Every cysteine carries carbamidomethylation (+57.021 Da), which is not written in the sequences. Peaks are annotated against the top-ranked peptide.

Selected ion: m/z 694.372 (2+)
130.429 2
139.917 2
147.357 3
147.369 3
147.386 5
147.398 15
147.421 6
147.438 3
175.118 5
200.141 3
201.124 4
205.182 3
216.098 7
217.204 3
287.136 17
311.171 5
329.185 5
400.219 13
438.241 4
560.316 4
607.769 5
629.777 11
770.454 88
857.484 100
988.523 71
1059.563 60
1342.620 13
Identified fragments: 175.118 y(1) | 201.124 b(2) | 216.098 int SQ | 287.136 int SQA | 311.171 b(3)-18 | 329.185 b(3) | 400.219 b(4) | 560.316 y(5) | 770.454 y(7) | 857.484 y(8) | 988.523 y(9) | 1059.563 y(10)
Candidate: LSQAMSPISAVQR
Confidence in the match: very high
Modifications: none | Elemental formula: C58H102N18O19S | Calculated mass: 1386.7289 Da | Observed mass: 1386.729 Da | Order taken from the database: L1-S2, P7-I8, S9-Q12

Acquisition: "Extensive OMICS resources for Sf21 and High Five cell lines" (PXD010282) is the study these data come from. Organisms in this study: Spodoptera frugiperda and Trichoplusia ni. Recorded for this sample: strain: High Five; material: cells; extract: tryptic peptides, high pH reversed-phase prefractionated; method: MaxQuant Andromeda peak list, HCD FTMS. Protease for the digest: trypsin. The software merged each recognised isotope cluster into one peak at charge 1.